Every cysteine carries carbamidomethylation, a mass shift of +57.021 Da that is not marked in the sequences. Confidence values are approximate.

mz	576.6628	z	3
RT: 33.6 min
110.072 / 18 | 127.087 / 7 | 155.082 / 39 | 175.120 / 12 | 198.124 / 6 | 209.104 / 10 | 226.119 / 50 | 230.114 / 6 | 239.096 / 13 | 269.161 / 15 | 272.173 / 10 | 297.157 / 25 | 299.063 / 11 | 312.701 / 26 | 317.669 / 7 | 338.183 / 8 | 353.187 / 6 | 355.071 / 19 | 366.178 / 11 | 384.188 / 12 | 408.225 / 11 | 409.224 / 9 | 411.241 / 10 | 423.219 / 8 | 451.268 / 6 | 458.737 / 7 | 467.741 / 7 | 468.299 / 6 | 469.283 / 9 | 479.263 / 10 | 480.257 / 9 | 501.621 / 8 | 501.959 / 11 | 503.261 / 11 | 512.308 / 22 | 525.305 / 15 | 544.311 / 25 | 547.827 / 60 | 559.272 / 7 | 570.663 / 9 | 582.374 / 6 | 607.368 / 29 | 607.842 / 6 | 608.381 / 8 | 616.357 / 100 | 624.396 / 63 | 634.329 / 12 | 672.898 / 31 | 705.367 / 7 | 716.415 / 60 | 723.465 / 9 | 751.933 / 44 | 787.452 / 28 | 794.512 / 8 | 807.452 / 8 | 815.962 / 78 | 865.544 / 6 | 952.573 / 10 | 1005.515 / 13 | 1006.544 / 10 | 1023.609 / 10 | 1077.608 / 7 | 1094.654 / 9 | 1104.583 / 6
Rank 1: PGAASLHAASAAVPVRPR
Estimated probability: 99%
Next best: none in contention
Modified residues: none
Chemical formula: C75H126N26O21
Calculated mass: 1726.9591 Da
Precursor error: +4.3 ppm
Explained intensity: 86%
Species: Homo sapiens
Observed mass: 1726.967 Da
Residues the ladder does not order: P14-R16
Peak annotations:
175.12  y1
272.17  y2
624.40  y5
312.70  y5 2+
723.47  y6
865.54  y8
952.57  y9
1023.61  y10
512.31  y10 2+
1094.65  y11
547.83  y11 2+
616.36  y12 2+
672.90  y13 2+
716.42  y14 2+
751.93  y15 2+
787.45  y16 2+
525.31  y16 3+
815.96  y17 2+
544.31  y17 3+
155.08  b2
226.12  b3
297.16  b4
384.19  b5
634.33  b7
317.67  b7 2+
705.37  b8
353.19  b8 2+
467.74  b11 2+
1005.52  b12
503.26  b12 2+
1104.58  b13
607.37  y5-NH3
607.84  y12-NH3 2+
807.45  y17-NH3 2+
366.18  b5-H2O
479.26  b6-H2O
423.22  b10-H2O 2+
458.74  b11-H2O 2+
127.09  a2
198.12  a3
269.16  a4
570.66  parent-H2O 3+
209.10  int HA
230.11  int AAS
338.18  int SLH
409.22  int ASLH
110.07  H immonium

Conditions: The sample material stems from Homo sapiens. Method used for fragmentation: HCD.